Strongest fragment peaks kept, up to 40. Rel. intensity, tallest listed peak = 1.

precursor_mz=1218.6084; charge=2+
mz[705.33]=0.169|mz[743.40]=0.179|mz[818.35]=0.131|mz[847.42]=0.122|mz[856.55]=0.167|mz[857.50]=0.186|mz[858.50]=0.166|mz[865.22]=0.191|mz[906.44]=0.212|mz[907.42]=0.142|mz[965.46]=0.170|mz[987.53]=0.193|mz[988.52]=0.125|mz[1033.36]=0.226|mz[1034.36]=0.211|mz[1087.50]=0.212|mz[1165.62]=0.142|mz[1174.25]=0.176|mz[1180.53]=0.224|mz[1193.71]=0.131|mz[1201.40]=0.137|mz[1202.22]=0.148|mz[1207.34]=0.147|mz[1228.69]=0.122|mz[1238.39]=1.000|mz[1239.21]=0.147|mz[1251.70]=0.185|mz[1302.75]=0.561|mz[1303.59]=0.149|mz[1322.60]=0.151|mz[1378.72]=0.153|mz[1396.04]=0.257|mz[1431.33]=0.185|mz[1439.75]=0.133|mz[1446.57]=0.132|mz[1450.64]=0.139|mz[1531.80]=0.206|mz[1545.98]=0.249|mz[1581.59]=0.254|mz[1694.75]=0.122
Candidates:
- [+229.1629]-LASEILMQNWDAAMEDLTR - probable
Modified residues: a TMT 6/10/11-plex tag on the N-terminus | Molecular formula: C102[13C]4H171N26[15N]O34S2 | Cleavages seen: 5 of 18 | Protein match: Eukaryotic translation initiation factor 3 subunit E (EIF3E, P60228) | Species: Homo sapiens | Measured neutral mass: 2435.202 Da
Marked peaks:
mz,ion
743.40,b5
818.35,y7-NH3
847.42,y14^2
856.55,b6
906.44,y8
907.42,y8 M+1
987.53,b7
988.52,b7 M+1
1087.50,a8
1207.34,y10

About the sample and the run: Sample source (organism): Homo sapiens. Recorded for this sample: fraction: 17. Enzyme used for proteolysis: trypsin. Fragmentation was carried out by CID, with Orbitrap Fusion Lumos as the instrument. The fragment scans are low resolution (about ±0.5 m/z).